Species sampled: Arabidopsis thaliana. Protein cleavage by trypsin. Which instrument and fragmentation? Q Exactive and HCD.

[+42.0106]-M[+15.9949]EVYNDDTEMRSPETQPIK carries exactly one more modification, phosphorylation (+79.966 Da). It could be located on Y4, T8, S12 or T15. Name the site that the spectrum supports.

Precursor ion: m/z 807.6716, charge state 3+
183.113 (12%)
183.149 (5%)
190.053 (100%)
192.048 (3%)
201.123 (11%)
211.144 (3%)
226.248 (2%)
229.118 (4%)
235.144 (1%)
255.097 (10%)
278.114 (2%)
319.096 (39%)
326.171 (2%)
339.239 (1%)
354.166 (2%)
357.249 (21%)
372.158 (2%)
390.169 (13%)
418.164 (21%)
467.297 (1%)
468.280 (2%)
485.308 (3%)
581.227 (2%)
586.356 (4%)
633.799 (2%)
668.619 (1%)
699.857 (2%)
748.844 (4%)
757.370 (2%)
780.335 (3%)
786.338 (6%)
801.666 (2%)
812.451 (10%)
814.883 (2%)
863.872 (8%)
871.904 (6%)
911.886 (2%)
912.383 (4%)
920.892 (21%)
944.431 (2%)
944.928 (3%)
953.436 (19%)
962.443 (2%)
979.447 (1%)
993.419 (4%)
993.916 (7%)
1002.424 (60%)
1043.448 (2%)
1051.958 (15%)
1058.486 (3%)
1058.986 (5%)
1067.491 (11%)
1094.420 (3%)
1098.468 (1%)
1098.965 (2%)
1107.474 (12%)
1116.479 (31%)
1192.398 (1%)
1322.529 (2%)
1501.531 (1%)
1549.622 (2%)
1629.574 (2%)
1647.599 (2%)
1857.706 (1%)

Localized to S12: [+42.0106]-M[+15.9949]EVYNDDTEMRS[+79.9663]PETQPIK. ion(s): y5 at 586.356 and y7 at 812.451 | fits: S12 | does not fit: T15. The observation of y10^2+ at 633.799 and y8 at 979.447 is consistent with S12 and inconsistent with T8. The evidence from y12^2+ at 748.844, y14^2+ at 863.872 and y15^2+ at 920.892 fits S12 and not Y4.

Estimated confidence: 0.99
Annotated peaks: 183.15 (int PI-CO), 190.05 (b1), 201.12 (int EV-CO), 211.14 (int PI), 229.12 (int EV), 255.10 (b2-CH4SO), 278.11 (int YN), 319.10 (b2), 339.24 (y3-H2O), 354.17 (b3-CH4SO), 357.25 (y3), 390.17 (a3), 418.16 (b3), 467.30 (y4-H2O), 468.28 (y4-NH3), 485.31 (y4), 581.23 (b4), 586.36 (y5), 633.80 (y10^2+), 668.62 (y16^3+), 699.86 (y12-H3PO4^2+), 748.84 (y12^2+), 757.37 (y13-H3PO4^2+), 786.34 (prec-CH4SO^3+), 801.67 (prec-H2O^3+), 812.45 (y7), 814.88 (y14-H3PO4^2+), 863.87 (y14^2+), 871.90 (y15-H3PO4^2+), 911.89 (y15-H2O^2+), 912.38 (y15-NH3^2+), 920.89 (y15^2+), 953.44 (y16-H3PO4^2+), 979.45 (y8), 993.42 (y16-H2O^2+), 993.92 (y16-NH3^2+), 1002.42 (y16^2+), 1043.45 (y17-NH3^2+), 1051.96 (y17^2+), 1067.49 (y18-H3PO4^2+), 1107.47 (y18-H2O^2+), 1116.48 (y18^2+)